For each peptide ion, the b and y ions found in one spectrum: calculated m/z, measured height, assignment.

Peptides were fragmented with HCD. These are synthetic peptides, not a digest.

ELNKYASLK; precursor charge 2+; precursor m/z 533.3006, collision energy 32
"147.113","8999" = y1
"243.134","2300" = b2
"260.197","2600" = y2
"347.229","3501" = y3
"355.216","700" = y6++
"357.177","500" = b3
"412.237","4500" = y7++
"418.266","4500" = y4
"468.779","3601" = y8++
"485.272","400" = b4
"581.329","10000" = y5
"648.335","600" = b5
"709.424","4299" = y6
"719.372","700" = b6
"823.467","8501" = y7
"919.488","600" = b8
"936.551","400" = y8

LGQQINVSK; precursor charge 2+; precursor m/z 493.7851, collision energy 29
"147.113","7598" = y1
"171.113","3501" = b2
"234.145","4600" = y2
"299.171","3101" = b3
"333.213","1500" = y3
"408.732","1500" = y7++
"427.230","2200" = b4
"437.243","600" = y8++
"447.256","4500" = y4
"560.340","4800" = y5
"688.399","6099" = y6
"816.457","2100" = y7
"873.479","10000" = y8

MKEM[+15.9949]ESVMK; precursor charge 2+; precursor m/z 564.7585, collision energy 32
"147.113","4399" = y1
"260.143","3301" = b2
"278.153","3999" = y2
"376.651","100" = b6++
"377.222","700" = y3
"389.185","1500" = b3
"464.254","1801" = y4
"499.238","7202" = y8++
"536.221","300" = b4
"593.296","1000" = y5
"665.263","600" = b5
"740.332","2200" = y6
"752.295","700" = b6
"851.364","3701" = b7
"869.374","10000" = y7
"982.404","1200" = b8
"997.469","2000" = y8

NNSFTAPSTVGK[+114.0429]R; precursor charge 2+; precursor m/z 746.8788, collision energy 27
"175.119","400" = y1
"229.093","1400" = b2
"316.125","1200" = b3
"429.743","300" = y7++
"463.194","200" = b4
"474.278","800" = y3
"564.241","300" = b5
"573.347","300" = y4
"632.836","200" = y11++
"635.278","400" = b6
"674.394","200" = y5
"689.857","200" = y12++
"761.426","300" = y6
"858.479","10000" = y7
"929.516","3201" = y8
"1030.564","4199" = y9
"1177.632","1801" = y10
"1264.664","1000" = y11

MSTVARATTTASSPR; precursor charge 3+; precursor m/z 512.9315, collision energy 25
"219.080","1500" = b2
"309.664","500" = y6++
"359.204","400" = y3
"409.713","100" = b8++
"446.236","2200" = y4
"517.273","1600" = y5
"524.281","300" = y10++
"559.799","2900" = y11++
"609.333","2400" = y12++
"618.321","900" = y6
"659.857","8501" = y13++
"703.373","10000" = y14++
"719.368","600" = y7
"818.419","300" = b8
"919.467","300" = b9

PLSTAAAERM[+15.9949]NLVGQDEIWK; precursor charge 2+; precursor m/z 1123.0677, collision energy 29
"333.192","10000" = y2
"446.276","2727" = y3
"575.319","3635" = y4
"636.324","909" = b12++
"685.858","909" = b13++
"690.346","909" = y5
"875.426","5454" = y7
"900.433","5454" = b17++
"956.975","4546" = b18++
"974.494","2727" = y8
"1017.999","2727" = y18++
"1050.015","1818" = b19++
"1074.541","909" = y19++
"1271.641","1818" = b12
"1370.710","5454" = b13
"1427.731","909" = b14
"1670.817","1818" = b16
"1799.859","909" = b17
"1912.943","1818" = b18

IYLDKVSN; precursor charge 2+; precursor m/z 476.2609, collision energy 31
"133.061","1100" = y1
"220.093","900" = y2
"277.155","4399" = b2
"447.256","2400" = y4
"562.283","4700" = y5
"675.367","10000" = y6
"838.430","5298" = y7

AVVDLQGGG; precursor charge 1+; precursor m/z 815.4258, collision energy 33
"133.061","2000" = y2
"171.113","8301" = b2
"270.181","2400" = b3
"318.141","3999" = y4
"385.208","10000" = b4
"431.225","1300" = y5
"498.292","3301" = b5
"626.351","700" = b6
"683.372","600" = b7

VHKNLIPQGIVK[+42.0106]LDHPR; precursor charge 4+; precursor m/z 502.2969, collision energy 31
"175.119","700" = y1
"198.124","400" = b5+++
"237.135","2100" = b2
"272.172","2600" = y2
"296.682","1100" = b5++
"353.224","1899" = b6++
"404.227","900" = y6++
"409.231","4299" = y3
"434.582","6299" = y11+++
"453.761","1500" = y7++
"479.272","1000" = b4
"524.258","1801" = y4
"538.814","3101" = y9++
"592.357","3301" = b5
"602.844","1500" = y10++
"637.342","2300" = y5
"651.370","10000" = y11++
"705.441","1801" = b6
"807.447","2600" = y6
"906.516","3301" = y7
"1019.600","400" = y8
"1076.621","3799" = y9
"1204.680","300" = y10